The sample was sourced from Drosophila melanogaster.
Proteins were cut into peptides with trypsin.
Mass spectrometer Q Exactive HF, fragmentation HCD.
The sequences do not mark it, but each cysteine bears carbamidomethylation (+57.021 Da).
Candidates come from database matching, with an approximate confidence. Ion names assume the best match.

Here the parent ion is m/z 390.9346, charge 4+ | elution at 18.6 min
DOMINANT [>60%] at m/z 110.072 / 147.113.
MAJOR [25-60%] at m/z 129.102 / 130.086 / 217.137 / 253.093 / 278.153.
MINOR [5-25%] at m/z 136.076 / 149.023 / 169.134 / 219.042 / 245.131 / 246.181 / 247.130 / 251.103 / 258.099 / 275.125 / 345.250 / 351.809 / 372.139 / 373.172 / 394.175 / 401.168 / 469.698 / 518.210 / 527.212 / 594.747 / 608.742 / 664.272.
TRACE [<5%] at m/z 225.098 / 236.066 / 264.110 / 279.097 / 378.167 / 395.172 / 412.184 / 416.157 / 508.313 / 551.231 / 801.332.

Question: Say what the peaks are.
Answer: imm H at 110.072, y1-18 at 129.102, y1-17 at 130.086, imm Y at 136.076, y1 at 147.113, a2 at 225.098, y2 at 246.181, internal-HH-28 at 247.130, internal-DY-28 at 251.103, b2 at 253.093, b4^2 at 264.110, internal-HH at 275.125, internal-DY at 279.097, y3 at 345.250, b8^3 at 351.809, b3-18 at 372.139, internal-DYV at 378.167, b6^2 at 401.168, internal-HHH at 412.184, internal-HDY at 416.157, b7^2 at 469.698, y4 at 508.313, b8-18^2 at 518.210, b4 at 527.212, b9^2 at 608.742, b5 at 664.272, b6 at 801.332

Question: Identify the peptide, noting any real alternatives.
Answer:
#1 DHHHHHHDYVVK | high

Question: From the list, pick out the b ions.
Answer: b2, b4, b5, b6, b7, b8 and b9.

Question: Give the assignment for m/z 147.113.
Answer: mz=147.113; ion=y1; description=the last residue (K), charge 1+

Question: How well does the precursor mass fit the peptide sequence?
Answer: The m/z should be 390.9355 in theory, so the error is -2.4 ppm.